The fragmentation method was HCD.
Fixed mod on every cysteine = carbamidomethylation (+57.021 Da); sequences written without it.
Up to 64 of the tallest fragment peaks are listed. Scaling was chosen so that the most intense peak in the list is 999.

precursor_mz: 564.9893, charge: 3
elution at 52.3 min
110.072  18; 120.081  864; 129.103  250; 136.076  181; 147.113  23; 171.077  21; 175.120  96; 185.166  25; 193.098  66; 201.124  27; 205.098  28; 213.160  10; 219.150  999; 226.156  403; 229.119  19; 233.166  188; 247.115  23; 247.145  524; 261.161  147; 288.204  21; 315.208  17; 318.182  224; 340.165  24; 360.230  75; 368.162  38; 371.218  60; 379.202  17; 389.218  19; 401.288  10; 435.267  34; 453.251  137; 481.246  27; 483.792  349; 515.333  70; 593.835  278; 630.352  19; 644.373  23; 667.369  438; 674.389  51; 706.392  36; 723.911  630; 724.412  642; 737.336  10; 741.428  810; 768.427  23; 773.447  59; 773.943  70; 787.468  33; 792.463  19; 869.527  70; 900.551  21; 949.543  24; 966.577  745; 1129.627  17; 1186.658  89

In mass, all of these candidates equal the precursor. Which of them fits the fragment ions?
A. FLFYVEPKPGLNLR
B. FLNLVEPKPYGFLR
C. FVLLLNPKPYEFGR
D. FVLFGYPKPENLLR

The answer is D, FVLFGYPKPENLLR.

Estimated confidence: 99%
Peak assignments:
- y1, 175.12
- y2, 288.20
- y3, 401.29
- y4, 515.33
- y5, 644.37
- y6, 741.43
- y6++, 371.22
- y7, 869.53
- y7++, 435.27
- y8, 966.58
- y8++, 483.79
- y10, 1186.66
- y10++, 593.84
- y11++, 667.37
- y12++, 723.91
- y13++, 773.45
- b2, 247.15
- b3, 360.23
- y8-NH3, 949.54
- a2, 219.15
- int. VL-CO, 185.17
- int. FG, 205.10
- int. VL, 213.16
- int. PK, 226.16
- int. LF-CO, 233.17
- int. LF, 261.16
- int. LFG, 318.18
- int. FGY, 368.16
- int. YPK, 389.22
- int. LFGY, 481.25
- Imm-F, 120.08
- Imm-Y, 136.08
- y12++ iso1, 724.41
- y13++ iso1, 773.94